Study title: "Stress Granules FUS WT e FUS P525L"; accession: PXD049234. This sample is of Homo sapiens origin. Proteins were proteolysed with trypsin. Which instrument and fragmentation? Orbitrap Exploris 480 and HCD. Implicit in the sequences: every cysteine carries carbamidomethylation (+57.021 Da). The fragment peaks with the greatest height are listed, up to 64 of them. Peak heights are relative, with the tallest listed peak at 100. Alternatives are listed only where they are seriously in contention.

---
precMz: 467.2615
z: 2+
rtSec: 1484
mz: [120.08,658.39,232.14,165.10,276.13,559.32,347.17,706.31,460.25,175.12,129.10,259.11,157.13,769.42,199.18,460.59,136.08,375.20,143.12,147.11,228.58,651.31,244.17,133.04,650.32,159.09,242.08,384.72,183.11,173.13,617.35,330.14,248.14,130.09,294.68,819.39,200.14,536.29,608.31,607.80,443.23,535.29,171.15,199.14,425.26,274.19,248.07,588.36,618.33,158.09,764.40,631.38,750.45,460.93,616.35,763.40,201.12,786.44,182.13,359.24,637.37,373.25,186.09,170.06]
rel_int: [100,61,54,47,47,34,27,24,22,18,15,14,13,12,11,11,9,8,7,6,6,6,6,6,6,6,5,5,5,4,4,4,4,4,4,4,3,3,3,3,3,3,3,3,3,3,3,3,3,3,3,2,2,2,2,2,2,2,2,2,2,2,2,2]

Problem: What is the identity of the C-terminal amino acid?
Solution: Arginine, i.e. R.

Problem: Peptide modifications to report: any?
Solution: Yes, modified as follows: oxidation on M1.

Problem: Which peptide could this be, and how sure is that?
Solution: M(+15.99)KALDAIR
Confidence: strong, 90%
Also possible: none

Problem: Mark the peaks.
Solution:
mz,ion
175.12,y1
359.24,y3
658.39,y6
276.13,b2
460.25,b4
158.09,y1-NH3
259.11,b2-NH3
443.23,b4-NH3
248.14,a2

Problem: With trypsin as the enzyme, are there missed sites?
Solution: 1 altogether: after K2.

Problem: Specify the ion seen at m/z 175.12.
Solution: The ion y1 gives the peak at m/z 175.12; it corresponds to the last residue (R), charge 1+.